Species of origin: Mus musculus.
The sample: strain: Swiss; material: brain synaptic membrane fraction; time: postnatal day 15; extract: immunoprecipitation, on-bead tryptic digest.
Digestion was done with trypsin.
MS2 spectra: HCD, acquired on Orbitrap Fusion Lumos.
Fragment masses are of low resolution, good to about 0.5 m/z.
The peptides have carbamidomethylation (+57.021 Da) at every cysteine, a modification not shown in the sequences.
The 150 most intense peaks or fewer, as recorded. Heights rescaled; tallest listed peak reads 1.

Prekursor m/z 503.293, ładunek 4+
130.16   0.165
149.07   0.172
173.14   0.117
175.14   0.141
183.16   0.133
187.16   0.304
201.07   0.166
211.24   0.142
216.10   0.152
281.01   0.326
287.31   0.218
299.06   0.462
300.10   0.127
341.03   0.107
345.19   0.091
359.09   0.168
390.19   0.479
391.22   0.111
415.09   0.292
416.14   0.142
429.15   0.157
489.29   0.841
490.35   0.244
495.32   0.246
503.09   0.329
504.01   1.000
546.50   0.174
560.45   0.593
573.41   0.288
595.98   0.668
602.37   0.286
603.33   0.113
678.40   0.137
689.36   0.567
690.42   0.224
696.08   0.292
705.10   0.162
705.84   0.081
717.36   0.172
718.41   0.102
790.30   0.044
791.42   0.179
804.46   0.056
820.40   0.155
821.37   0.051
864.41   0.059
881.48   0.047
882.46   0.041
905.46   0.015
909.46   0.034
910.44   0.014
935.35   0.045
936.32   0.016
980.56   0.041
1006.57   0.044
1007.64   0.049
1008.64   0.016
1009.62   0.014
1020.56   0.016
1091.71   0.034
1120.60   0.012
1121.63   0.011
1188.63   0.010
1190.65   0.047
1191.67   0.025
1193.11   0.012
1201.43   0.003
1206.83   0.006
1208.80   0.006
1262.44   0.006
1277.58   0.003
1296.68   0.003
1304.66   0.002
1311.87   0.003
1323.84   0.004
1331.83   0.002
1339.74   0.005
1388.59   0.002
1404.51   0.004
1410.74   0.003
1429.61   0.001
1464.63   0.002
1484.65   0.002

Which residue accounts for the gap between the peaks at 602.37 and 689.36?
The spacing of 86.99 matches serine (S), whose residue mass is 87.03.

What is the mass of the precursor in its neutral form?
Using (m/z − 1.00728) × 4, the mass is 2009.143 Da.

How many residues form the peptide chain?
18 residues.

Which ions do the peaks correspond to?
y1 = 175.14 | y6 2+ = 345.19 | y3 = 390.19 | y3 M+1 = 391.22 | y4 = 489.29 | y4 M+1 = 490.35 | b4 = 495.32 | y10 2+ or b10 2+ = 560.45 | b11 2+ = 595.98 | y5 = 602.37 | y5 M+1 = 603.33 | y6 = 689.36 | y6 M+1 = 690.42 | b13-H2O 2+ = 696.08 | b13 2+ = 705.10 | b7 = 804.46 | y7 = 820.40 | y7 M+1 = 821.37 | b17-H2O 2+ = 909.46 | b9 = 1006.57 | a10 = 1091.71 | b11 = 1190.65 | b11 M+1 = 1191.67

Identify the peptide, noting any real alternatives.
RKPIPLVSDLAMSLVQSR
P(correct): 0.99

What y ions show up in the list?
y1, y3, y4, y5, y6 and y7.

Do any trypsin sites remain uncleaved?
Yes: after R1 (1 in all).